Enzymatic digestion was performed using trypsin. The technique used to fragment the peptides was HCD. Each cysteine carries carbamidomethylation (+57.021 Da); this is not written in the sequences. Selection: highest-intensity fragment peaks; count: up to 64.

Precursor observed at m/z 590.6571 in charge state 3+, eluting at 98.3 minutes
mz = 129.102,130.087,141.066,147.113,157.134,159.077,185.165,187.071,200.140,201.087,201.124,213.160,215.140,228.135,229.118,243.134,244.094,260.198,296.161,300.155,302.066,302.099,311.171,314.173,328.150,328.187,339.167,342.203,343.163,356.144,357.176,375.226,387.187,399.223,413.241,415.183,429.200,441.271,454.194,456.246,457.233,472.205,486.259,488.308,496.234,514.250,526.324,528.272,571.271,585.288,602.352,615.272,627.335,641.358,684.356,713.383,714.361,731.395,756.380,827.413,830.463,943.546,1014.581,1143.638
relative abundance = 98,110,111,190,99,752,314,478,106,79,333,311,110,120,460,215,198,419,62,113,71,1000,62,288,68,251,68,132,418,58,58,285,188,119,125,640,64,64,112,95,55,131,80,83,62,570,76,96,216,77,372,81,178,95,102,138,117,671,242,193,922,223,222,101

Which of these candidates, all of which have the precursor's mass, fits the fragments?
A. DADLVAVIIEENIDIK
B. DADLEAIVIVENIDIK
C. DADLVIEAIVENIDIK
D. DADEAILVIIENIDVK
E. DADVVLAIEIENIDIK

C = DADLVIEAIVENIDIK. Matched fragment ions of the b and y series: 12 for A, 13 for B, 16 for C, 7 for D and 9 for E.

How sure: confident
Matched peaks:
| m/z | ion |
|---|---|
| 147.11 | y1 |
| 260.20 | y2 |
| 375.23 | y3 |
| 488.31 | y4 |
| 602.35 | y5 |
| 731.40 | y6 |
| 830.46 | y7 |
| 943.55 | y8 |
| 1014.58 | y9 |
| 187.07 | b2 |
| 302.10 | b3 |
| 415.18 | b4 |
| 514.25 | b5 |
| 627.34 | b6 |
| 756.38 | b7 |
| 827.41 | b8 |
| 129.10 | y1-H2O |
| 130.09 | y1-NH3 |
| 713.38 | y6-H2O |
| 714.36 | y6-NH3 |
| 159.08 | a2 |
| 387.19 | a4 |
| 486.26 | a5 |
| 185.17 | internal LV-CO |
| 200.14 | internal NI-CO |
| 201.09 | internal EA |
| 201.12 | internal DL-CO |
| 213.16 | internal LV |
| 215.14 | internal IE-CO |
| 228.14 | internal NI |
| 229.12 | internal DL |
| 243.13 | internal IE |
| 244.09 | internal EN |
| 296.16 | internal IEA-H2O |
| 300.16 | internal ADL |
| 314.17 | internal IEA |
| 328.19 | internal DLV |
| 339.17 | internal ENI-H2O |
| 342.20 | internal VIE |
| 343.16 | internal VEN |
| 357.18 | internal ENI |
| 399.22 | internal ADLV |
| 413.24 | internal VIEA |
| 441.27 | internal DLVI |
| 456.25 | internal IVEN |
| 472.21 | internal ENID |